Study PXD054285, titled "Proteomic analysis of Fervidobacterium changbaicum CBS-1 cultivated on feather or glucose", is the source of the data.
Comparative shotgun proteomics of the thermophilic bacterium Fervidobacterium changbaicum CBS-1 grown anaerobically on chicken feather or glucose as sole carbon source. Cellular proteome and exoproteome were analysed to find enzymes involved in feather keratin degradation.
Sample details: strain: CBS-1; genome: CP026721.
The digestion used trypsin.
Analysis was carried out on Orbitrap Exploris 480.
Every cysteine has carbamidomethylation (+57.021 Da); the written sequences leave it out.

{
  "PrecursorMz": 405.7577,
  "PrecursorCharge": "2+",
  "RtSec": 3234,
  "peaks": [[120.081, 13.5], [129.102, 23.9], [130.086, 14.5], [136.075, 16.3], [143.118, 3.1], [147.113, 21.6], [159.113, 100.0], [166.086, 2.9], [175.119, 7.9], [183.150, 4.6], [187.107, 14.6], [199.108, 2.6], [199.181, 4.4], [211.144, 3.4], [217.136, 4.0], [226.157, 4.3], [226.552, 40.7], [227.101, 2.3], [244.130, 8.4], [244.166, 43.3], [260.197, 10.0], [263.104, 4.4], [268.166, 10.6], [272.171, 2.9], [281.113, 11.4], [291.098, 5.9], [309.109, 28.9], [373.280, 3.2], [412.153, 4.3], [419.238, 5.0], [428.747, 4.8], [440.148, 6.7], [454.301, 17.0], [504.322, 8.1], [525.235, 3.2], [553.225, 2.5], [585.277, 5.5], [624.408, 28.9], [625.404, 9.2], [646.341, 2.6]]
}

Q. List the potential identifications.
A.
1. SVGLPLPK	very strong, 98%

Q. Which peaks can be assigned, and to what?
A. y1-H2O+ = 129.102, y1-NH3+ = 130.086, y1+ = 147.113, a2+ = 159.113, int. LP-CO = 183.150, b2+ = 187.107, int. LP = 211.144, y2-H2O+ = 226.157, b3+ = 244.130, y2+ = 244.166, int. GLP = 268.166, y4+ = 454.301, y6+ = 624.408

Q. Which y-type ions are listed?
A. y1, y2, y4 and y6.

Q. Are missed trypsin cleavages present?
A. Missed cleavages: none.

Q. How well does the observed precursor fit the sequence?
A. Calc. m/z 405.7578, error -0.3 ppm.